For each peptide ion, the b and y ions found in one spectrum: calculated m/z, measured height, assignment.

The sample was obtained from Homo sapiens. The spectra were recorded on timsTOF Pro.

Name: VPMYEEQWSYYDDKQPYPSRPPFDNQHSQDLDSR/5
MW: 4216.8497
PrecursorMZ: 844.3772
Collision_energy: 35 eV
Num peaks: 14
262.151 100 y2
328.169 60 b3
490.262 50 y4
605.289 38 y5
620.275 39 b5
731.321 27 y12(2+)
733.348 66 y6
749.317 38 b6
820.380 43 y7
877.376 13 b7
957.438 24 y8
998.467 61 y17(2+)
1128.525 82 y19(2+)
1150.487 40 b9

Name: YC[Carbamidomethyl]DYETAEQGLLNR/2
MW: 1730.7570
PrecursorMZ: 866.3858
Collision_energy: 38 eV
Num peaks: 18
289.162 71 y2
324.101 60 b2
402.246 57 y3
439.128 100 b3
515.330 90 y4
572.352 56 y5
602.192 75 b4
700.410 78 y6
731.234 62 b5
829.453 72 y7
900.490 44 y8
903.319 24 b7
1001.537 21 y9
1130.580 30 y10
1160.420 83 b9
1217.442 33 b10
1330.526 71 b11
1408.670 38 y12

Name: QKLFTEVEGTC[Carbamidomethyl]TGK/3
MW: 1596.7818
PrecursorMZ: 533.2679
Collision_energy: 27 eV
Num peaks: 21
305.182 10 y3
370.245 8 b3
374.205 24 b6(2+)
376.666 14 y7(2+)
423.740 12 b7(2+)
426.200 9 y8(2+)
465.213 29 y4
488.261 5 b8(2+)
517.313 7 b4
566.260 12 y5
618.361 21 b5
623.282 100 y6
726.345 8 b13(2+)
735.369 9 y13(2+)
747.404 9 b6
752.324 43 y7
846.472 5 b7
851.393 16 y8
975.515 5 b8
980.435 11 y9
1081.483 10 y10

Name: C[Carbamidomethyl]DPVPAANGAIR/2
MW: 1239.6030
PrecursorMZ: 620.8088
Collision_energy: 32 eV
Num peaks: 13
276.065 25 b2
288.203 27 y2
373.118 26 b3
472.186 22 b4
530.305 12 y5
601.342 82 y6
672.379 36 y7
769.432 100 y8
825.356 23 b8
868.500 25 y9
953.415 16 b10
965.553 64 y10
1080.580 20 y11

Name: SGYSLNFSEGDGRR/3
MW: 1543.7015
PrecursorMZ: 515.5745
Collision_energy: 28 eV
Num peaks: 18
280.649 9 y5(2+)
308.124 10 b3
345.170 10 y6(2+)
388.242 19 y3
388.686 11 y7(2+)
395.156 11 b4
462.220 26 y8(2+)
503.268 8 y4
519.242 46 y9(2+)
560.290 15 y5
575.784 28 y10(2+)
619.300 100 y11(2+)
689.333 8 y6
700.831 49 y12(2+)
729.342 8 y13(2+)
776.365 5 y7
923.433 5 y8
1037.476 4 y9

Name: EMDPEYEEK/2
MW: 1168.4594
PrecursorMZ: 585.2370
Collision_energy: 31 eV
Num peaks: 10
276.155 82 y2
376.117 44 b3
405.198 31 y3
473.170 64 b4
568.261 74 y4
602.213 51 b5
697.304 47 y5
794.357 100 y6
909.384 36 y7
1040.424 31 y8

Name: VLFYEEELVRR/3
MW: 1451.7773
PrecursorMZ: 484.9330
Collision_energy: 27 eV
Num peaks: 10
331.220 35 y2
401.233 33 y6(2+)
465.754 34 y7(2+)
543.373 16 y4
547.285 47 y8(2+)
620.820 100 y9(2+)
672.415 20 y5
677.362 34 y10(2+)
801.458 13 y6
930.500 16 y7

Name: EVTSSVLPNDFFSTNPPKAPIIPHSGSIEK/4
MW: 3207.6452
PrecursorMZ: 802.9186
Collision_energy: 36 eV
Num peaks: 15
330.166 58 b3
504.230 83 b5
533.293 63 y5
603.298 59 b6
620.325 63 y6
716.383 62 b7
757.384 61 y7
785.951 100 y15(2+)
813.435 43 b8
854.437 58 y8
1010.547 38 y19(2+)
1084.081 60 y20(2+)
1141.594 63 y21(2+)
1177.658 36 y11
1247.142 60 y23(2+)

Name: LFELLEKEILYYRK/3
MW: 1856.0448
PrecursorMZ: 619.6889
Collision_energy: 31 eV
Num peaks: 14
315.174 83 y4(2+)
390.202 52 b3
492.779 98 y7(2+)
501.779 76 b8(2+)
629.341 75 y4
677.890 98 y10(2+)
742.425 23 y5
745.413 68 b6
798.953 56 y12(2+)
872.488 75 y13(2+)
984.551 77 y7
1002.551 100 b8
1112.646 86 y8
1241.689 21 y9

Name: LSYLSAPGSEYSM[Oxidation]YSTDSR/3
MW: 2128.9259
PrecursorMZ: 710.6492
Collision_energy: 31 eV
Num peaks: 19
262.151 63 y2
364.187 100 b3
438.182 60 y7(2+)
477.271 54 b4
478.226 24 y4
481.698 63 y8(2+)
564.303 48 b5
565.258 81 y5
627.751 7 y10(2+)
635.340 52 b6
728.321 39 y6
732.393 8 b7
748.304 46 y13(2+)
783.822 90 y14(2+)
875.356 53 y7
883.881 52 y16(2+)
962.388 56 y8
1005.489 17 b10
1495.601 17 y13

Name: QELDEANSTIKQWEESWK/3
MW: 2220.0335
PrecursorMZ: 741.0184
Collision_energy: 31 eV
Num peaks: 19
258.108 90 b2
420.224 42 y3
486.219 25 b4
549.267 14 y4
560.775 47 y8(2+)
615.262 19 b5
667.841 53 y10(2+)
678.309 31 y5
679.333 27 b12(2+)
711.357 36 y11(2+)
768.378 47 y12(2+)
800.342 42 b7
803.897 54 y13(2+)
836.894 75 b14(2+)
864.389 37 y6
868.418 60 y14(2+)
925.931 100 y15(2+)
982.473 55 y16(2+)
1046.995 41 y17(2+)

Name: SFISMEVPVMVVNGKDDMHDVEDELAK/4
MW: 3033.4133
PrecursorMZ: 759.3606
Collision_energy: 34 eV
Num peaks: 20
166.121 6 y3(2+)
235.108 58 b2
331.234 66 y3
348.192 48 b3
435.224 28 b4
460.277 59 y4
575.304 67 y5
593.774 91 y10(2+)
704.346 44 y6
801.359 100 y14(2+)
803.415 28 y7
858.381 62 y15(2+)
891.428 16 b8
907.915 35 y16(2+)
918.441 19 y8
924.947 43 b17(2+)
1055.500 39 y9
1121.030 48 y20(2+)
1121.537 73 b10
1220.605 51 b11